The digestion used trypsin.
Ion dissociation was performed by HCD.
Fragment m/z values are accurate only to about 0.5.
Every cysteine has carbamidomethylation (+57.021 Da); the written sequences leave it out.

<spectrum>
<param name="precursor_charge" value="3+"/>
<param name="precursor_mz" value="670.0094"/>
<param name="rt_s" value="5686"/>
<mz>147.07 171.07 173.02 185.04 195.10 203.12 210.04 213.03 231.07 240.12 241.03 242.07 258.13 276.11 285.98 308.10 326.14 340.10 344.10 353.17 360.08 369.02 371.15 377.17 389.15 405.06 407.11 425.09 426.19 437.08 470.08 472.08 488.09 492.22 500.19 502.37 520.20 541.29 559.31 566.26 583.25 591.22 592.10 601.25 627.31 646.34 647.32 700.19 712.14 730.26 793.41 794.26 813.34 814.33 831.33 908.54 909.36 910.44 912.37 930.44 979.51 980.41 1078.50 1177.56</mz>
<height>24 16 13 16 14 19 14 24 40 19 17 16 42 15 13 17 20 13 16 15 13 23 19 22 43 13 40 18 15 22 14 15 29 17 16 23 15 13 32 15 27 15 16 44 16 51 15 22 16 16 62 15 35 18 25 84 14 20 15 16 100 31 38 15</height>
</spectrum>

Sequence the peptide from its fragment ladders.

Since the precursor at m/z 670.0094 has charge 3+, its neutral mass is 2007.006 Da.

y ladder (C-terminus first), start = water + proton (19.018):
y1 147.07: +128.05 = K/Q
y2 276.11: +129.04 = E
y3 389.15: +113.04 = L/I
y4 502.37: +113.22 = L/I
y5 559.31: +56.94 = G
y6 646.34: +87.03 = S
y7 793.41: +147.07 = F
y8 908.54: +115.13 = D
y9 979.51: +70.97 = A
y10 1078.50: +98.99 = V
y11 1177.56: +99.06 = V
The gap from the last y ion to the whole peptide (MH+) is 830.45, which corresponds to residues left unassigned

The b ladder begins at 1.007 (a proton) and is read from the N-terminus:
b2 231.07: +230.06 = a gap, perhaps D + D, or E + T, or M + V
b3 360.08: +129.01 = E
b4 488.09: +128.01 = K/Q
b5 601.25: +113.16 = L/I
b6 730.26: +129.01 = E
b7 831.33: +101.07 = T
b8 930.44: +99.11 = V

Reading, N- to C-terminus: <230.06>E(K/Q)LETVVADFSGLLE(K/Q) (unresolved stretches are given as masses). Mass does not tell L from I, so L stands for either.

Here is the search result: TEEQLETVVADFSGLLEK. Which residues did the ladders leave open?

- TE: calculated 230.090, observed 230.06
Its calculated mass is 2007.005 Da, and the precursor gives 2007.006.

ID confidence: 99%
Ion assignments: {"147.07": "y1", "276.11": "y2", "389.15": "y3", "195.10": "y3++", "502.37": "y4", "559.31": "y5", "646.34": "y6", "793.41": "y7", "908.54": "y8", "979.51": "y9", "1078.50": "y10", "1177.56": "y11", "231.07": "b2", "360.08": "b3", "488.09": "b4", "601.25": "b5", "730.26": "b6", "831.33": "b7", "930.44": "b8", "258.13": "y2-H2O", "371.15": "y3-H2O", "541.29": "y5-H2O", "213.03": "b2-H2O", "583.25": "b5-H2O", "813.34": "b7-H2O", "912.37": "b8-H2O", "203.12": "a2", "647.32": "y6 isotope", "794.26": "y7 isotope", "909.36": "y8 isotope", "980.41": "y9 isotope"}